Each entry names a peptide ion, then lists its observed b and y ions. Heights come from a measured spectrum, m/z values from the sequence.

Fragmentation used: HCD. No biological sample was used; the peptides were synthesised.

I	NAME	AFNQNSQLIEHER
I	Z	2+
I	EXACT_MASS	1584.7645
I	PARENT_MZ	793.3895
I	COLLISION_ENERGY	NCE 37
[175.119]=58 <y1>
[219.113]=31 <b2>
[304.162]=23 <y2>
[333.156]=8 <b3>
[441.220]=74 <y3>
[570.263]=100 <y4>
[683.347]=72 <y5>
[796.431]=55 <y6>
[924.490]=25 <y7>
[1011.522]=79 <y8>
[1125.565]=54 <y9>
[1253.623]=12 <y10>
[1367.666]=9 <y11>
END

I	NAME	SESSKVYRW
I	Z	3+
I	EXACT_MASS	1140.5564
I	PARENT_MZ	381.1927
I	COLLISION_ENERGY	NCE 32
[205.097]=5 <y1>
[217.082]=14 <b2>
[361.198]=13 <y2>
[376.216]=10 <y5²⁺>
[419.732]=7 <y6²⁺>
[463.248]=11 <y7²⁺>
[524.262]=82 <y3>
[527.769]=3 <y8²⁺>
[623.330]=100 <y4>
[751.425]=22 <y5>
[838.457]=8 <y6>
END

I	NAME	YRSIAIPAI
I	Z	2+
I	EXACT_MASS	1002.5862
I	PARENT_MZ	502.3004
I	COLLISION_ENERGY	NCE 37
[132.102]=15 <y1>
[203.139]=13 <y2>
[300.192]=45 <y3>
[320.172]=6 <b2>
[407.204]=5 <b3>
[520.288]=9 <b4>
[591.325]=100 <b5>
[704.409]=78 <b6>
[801.462]=2 <b7>
[872.499]=9 <b8>
END

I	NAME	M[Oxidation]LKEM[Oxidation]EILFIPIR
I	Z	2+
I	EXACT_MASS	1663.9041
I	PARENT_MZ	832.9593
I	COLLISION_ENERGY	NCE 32
[175.119]=18 <y1>
[261.127]=23 <b2>
[288.203]=2 <y2>
[385.256]=100 <y3>
[389.222]=10 <b3>
[498.340]=26 <y4>
[518.264]=15 <b4>
[645.408]=35 <y5>
[665.300]=3 <b5>
[702.900]=56 <y11²⁺>
[758.492]=51 <y6>
[794.342]=5 <b6>
[871.576]=29 <y7>
[907.426]=6 <b7>
[1000.619]=30 <y8>
[1147.654]=18 <y9>
[1167.579]=5 <b9>
[1276.697]=35 <y10>
[1280.663]=7 <b10>
[1404.792]=11 <y11>
END

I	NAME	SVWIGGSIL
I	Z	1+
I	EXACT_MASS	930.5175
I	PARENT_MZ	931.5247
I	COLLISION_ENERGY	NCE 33
[187.108]=18 <b2>
[245.186]=5 <y2>
[373.187]=100 <b3>
[446.261]=2 <y5>
[486.271]=15 <b4>
[543.293]=7 <b5>
[559.345]=5 <y6>
[600.314]=4 <b6>
[687.346]=5 <b7>
[745.424]=1 <y7>
END

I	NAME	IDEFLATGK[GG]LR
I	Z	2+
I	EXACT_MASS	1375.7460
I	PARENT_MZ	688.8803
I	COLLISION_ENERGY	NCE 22
[175.119]=15 <y1>
[229.118]=13 <b2>
[288.203]=11 <y2>
[358.161]=25 <b3>
[505.229]=45 <b4>
[510.303]=8 <y8²⁺>
[530.341]=6 <y3>
[574.825]=22 <y9²⁺>
[587.362]=40 <y4>
[618.313]=27 <b5>
[632.338]=19 <y10²⁺>
[759.447]=100 <y6>
[872.531]=53 <y7>
[1019.600]=27 <y8>
[1202.642]=9 <b10>
[1263.669]=7 <y10>
END

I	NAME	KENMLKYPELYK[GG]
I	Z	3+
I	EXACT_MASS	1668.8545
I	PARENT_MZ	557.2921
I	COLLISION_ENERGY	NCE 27
[258.145]=6 <b2>
[261.156]=90 <y1>
[372.188]=6 <b3>
[382.203]=19 <y5²⁺>
[424.219]=45 <y2>
[454.239]=67 <b7²⁺>
[463.735]=9 <y6²⁺>
[502.765]=9 <b8²⁺>
[503.228]=30 <b4>
[537.303]=16 <y3>
[567.287]=34 <b9²⁺>
[584.324]=9 <y8²⁺>
[616.312]=73 <b5>
[623.829]=77 <b10²⁺>
[649.844]=19 <y9²⁺>
[705.360]=100 <b11²⁺>
[706.866]=14 <y10²⁺>
[744.407]=59 <b6>
[763.398]=43 <y5>
[771.387]=6 <y11²⁺>
[907.471]=49 <b7>
[926.462]=12 <y6>
[1054.557]=7 <y7>
[1133.566]=8 <b9>
[1246.650]=9 <b10>
END

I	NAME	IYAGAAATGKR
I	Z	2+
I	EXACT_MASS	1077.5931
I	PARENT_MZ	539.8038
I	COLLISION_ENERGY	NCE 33
[277.155]=16 <b2>
[302.182]=2 <y6²⁺>
[337.701]=4 <y7²⁺>
[401.730]=23 <y9²⁺>
[405.213]=3 <b4>
[476.250]=1 <b5>
[483.262]=36 <y10²⁺>
[532.320]=15 <y5>
[603.357]=24 <y6>
[674.394]=29 <y7>
[719.372]=2 <b8>
[731.416]=2 <y8>
[802.453]=100 <y9>
[965.516]=27 <y10>
END

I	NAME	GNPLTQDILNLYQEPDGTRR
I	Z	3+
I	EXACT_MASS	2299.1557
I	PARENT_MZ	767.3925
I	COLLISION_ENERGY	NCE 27
[172.072]=11 <b2>
[245.148]=6 <y4²⁺>
[269.124]=10 <b3>
[351.188]=3 <y6²⁺>
[382.208]=4 <b4>
[483.256]=3 <b5>
[489.289]=6 <y4>
[561.270]=3 <y9²⁺>
[617.812]=1 <y10²⁺>
[674.834]=6 <y11²⁺>
[701.369]=1 <y6>
[731.376]=11 <y12²⁺>
[787.918]=14 <y13²⁺>
[845.431]=27 <y14²⁺>
[909.461]=37 <y15²⁺>
[959.984]=100 <y16²⁺>
[1016.527]=23 <y17²⁺>
[1065.053]=34 <y18²⁺>
[1066.553]=7 <b10>
END

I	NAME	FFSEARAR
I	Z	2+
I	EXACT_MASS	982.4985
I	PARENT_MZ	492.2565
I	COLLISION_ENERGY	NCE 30
[175.119]=100 <y1>
[237.151]=57 <y4²⁺>
[246.156]=11 <y2>
[295.144]=39 <b2>
[345.188]=26 <y6²⁺>
[382.176]=7 <b3>
[418.722]=56 <y7²⁺>
[473.294]=22 <y4>
[602.337]=13 <y5>
[689.369]=62 <y6>
[738.357]=15 <b6>
[836.437]=23 <y7>
END

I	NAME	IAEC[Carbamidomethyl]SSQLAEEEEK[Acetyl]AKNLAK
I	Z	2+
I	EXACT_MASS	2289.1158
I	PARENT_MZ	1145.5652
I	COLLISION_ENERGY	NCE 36
[147.113]=14 <y1>
[185.128]=100 <b2>
[218.150]=17 <y2>
[314.171]=40 <b3>
[331.234]=18 <y3>
[445.277]=41 <y4>
[474.202]=16 <b4>
[573.372]=63 <y5>
[644.409]=48 <y6>
[814.515]=21 <y7>
[943.557]=14 <y8>
[1072.600]=14 <y9>
[1201.642]=20 <y10>
[1330.685]=17 <y11>
[1401.722]=48 <y12>
[1514.806]=27 <y13>
END

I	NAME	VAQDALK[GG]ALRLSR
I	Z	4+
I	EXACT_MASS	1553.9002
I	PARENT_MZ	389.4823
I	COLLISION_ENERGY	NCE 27
[171.113]=7 <b2>
[175.119]=2 <y1>
[266.172]=1 <y4²⁺>
[299.171]=2 <b3>
[322.714]=4 <y5²⁺>
[357.565]=4 <y8³⁺>
[358.232]=24 <y6²⁺>
[375.235]=2 <y3>
[381.244]=3 <y9³⁺>
[414.198]=5 <b4>
[419.586]=1 <y10³⁺>
[431.926]=1 <b11³⁺>
[462.272]=3 <y11³⁺>
[479.301]=49 <y7²⁺>
[485.235]=2 <b5>
[485.951]=3 <y12³⁺>
[535.843]=23 <y8²⁺>
[571.362]=29 <y9²⁺>
[628.875]=100 <y10²⁺>
[692.905]=5 <y11²⁺>
END

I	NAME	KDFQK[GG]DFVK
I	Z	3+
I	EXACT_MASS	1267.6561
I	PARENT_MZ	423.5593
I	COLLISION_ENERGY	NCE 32
[147.113]=100 <y1>
[197.128]=4 <y3²⁺>
[244.129]=19 <b2>
[246.181]=44 <y2>
[391.198]=25 <b3>
[393.250]=43 <y3>
[508.277]=68 <y4>
[519.256]=36 <b4>
[561.783]=2 <b8²⁺>
[750.414]=9 <y5>
[876.421]=3 <b6>
END